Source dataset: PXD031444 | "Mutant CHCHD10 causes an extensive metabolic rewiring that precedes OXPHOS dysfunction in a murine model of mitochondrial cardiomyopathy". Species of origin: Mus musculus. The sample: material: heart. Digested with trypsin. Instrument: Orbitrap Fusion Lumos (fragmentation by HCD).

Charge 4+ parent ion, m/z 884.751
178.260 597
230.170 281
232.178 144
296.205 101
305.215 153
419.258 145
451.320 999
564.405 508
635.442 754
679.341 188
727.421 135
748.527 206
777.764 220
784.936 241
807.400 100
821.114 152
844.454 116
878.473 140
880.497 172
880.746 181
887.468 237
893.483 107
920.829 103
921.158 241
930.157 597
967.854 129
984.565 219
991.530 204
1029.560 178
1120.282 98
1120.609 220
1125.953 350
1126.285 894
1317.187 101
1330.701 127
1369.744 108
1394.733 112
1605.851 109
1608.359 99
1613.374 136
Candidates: {"[+304.2071]-NMEQTIK[+304.2071]DLQHRLDEAEQIALK[+304.2071]": "99%"}
Modified residues: a TMTpro tag on the N-terminus, a TMTpro tag on K7 and a TMTpro tag on K22
Chemical formula: C135[13C]21H262N36[15N]6O47S
Theoretical neutral mass: 3534.9650 Da
Bonds covered: 12 of 21
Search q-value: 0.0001
Neutral mass: 3534.975 Da
Ion assignments: 451.320 y1+; 564.405 y2+; 635.442 y3+; 748.527 y4+; 984.565 y14++; 419.258 b1+; 679.341 b3+; 807.400 b4+; 727.421 b7++; 784.936 b8++; 777.764 b14+++; 844.454 b16+++; 1330.701 b17++; 887.468 b17+++; 1394.733 b18++; 930.157 b18+++; 967.854 b19+++; 991.530 b20+++; 880.497 prec-NH3++++; 305.215 tag ion; 880.746 prec-NH3++++ 13C